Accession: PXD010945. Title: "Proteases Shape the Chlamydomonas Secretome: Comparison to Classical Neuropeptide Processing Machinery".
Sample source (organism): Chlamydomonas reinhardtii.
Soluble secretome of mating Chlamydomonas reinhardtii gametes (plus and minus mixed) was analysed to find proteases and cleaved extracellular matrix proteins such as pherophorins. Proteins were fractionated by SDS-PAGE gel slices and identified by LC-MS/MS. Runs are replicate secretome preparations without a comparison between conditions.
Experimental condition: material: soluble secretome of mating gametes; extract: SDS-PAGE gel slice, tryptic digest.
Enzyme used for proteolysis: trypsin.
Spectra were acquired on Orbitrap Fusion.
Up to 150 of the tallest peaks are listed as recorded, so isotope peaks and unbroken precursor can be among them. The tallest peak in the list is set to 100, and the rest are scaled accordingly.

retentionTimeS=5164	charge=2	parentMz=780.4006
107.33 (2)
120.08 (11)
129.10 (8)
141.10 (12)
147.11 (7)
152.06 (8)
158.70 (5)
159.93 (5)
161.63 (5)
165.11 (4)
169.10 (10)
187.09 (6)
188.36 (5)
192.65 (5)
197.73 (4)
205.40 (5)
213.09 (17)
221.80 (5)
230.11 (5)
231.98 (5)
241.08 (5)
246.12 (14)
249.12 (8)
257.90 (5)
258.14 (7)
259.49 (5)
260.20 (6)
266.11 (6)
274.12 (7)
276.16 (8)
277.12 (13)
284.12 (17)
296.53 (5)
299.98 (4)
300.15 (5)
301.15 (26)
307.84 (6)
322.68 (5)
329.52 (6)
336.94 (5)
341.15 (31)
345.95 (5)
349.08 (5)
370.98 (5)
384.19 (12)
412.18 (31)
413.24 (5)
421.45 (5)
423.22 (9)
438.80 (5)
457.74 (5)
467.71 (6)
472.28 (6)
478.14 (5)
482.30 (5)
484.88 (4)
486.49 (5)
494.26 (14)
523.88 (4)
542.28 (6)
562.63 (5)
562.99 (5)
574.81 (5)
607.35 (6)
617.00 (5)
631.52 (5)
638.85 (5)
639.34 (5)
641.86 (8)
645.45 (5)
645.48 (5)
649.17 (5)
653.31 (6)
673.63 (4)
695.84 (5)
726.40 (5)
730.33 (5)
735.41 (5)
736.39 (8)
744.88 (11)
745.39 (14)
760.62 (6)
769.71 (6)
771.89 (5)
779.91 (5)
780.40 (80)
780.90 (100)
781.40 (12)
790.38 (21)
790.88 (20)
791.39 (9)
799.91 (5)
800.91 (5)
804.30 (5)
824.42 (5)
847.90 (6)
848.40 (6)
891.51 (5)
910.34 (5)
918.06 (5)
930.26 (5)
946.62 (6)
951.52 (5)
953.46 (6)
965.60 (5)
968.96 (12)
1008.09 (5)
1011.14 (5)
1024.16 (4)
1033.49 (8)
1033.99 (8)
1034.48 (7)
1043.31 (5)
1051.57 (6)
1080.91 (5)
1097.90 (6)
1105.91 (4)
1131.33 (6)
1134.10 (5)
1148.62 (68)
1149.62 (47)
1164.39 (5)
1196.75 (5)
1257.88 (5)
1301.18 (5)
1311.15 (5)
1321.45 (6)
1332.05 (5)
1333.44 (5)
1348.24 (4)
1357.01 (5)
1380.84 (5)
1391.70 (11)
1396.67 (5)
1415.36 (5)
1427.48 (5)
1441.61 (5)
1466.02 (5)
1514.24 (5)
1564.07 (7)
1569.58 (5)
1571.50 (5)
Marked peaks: 147.11 [y1 +K], 276.16 [y2 +E], 423.22 [y3 +F], 494.26 [y4 +A], 607.35 [y5 +I], 736.39 [y6 +E], 1051.57 [y9 +TTI], 1148.62 [y10 +P], 574.81 [y10^2], 638.85 [y11^2 +Q], 1391.70 [y12 +D], 744.88 [y13^2 +P], 169.10 [b2 +AP], 284.12 [b3 +D], 412.18 [b4 +Q], 824.42 [b8], 953.46 [b9 +E], 129.10 [y1-H2O], 258.14 [y2-H2O], 266.11 [b3-H2O], 1396.67 [b13-NH3], 141.10 [a2], 384.19 [a4], 771.89 [parent-NH3^2], 780.40 [parent^2], 300.15 [internal PTT], 341.15 [internal PDQ], 413.24 [internal PTTI], 542.28 [internal PTTIE], 120.08 [F immonium], 639.34 [y11^2 13C], 745.39 [y13^2 13C], 780.90 [parent^2 13C], 781.40 [parent^2 13C2], 1149.62 [y10 13C]
Call: APDQPTTIEIAFEK 99%
Mods: none
Molecular formula: C70H110N16O24
Explained intensity: 48%
Neutral mass: 1558.787 Da
Residues the ladder does not order: T6-I8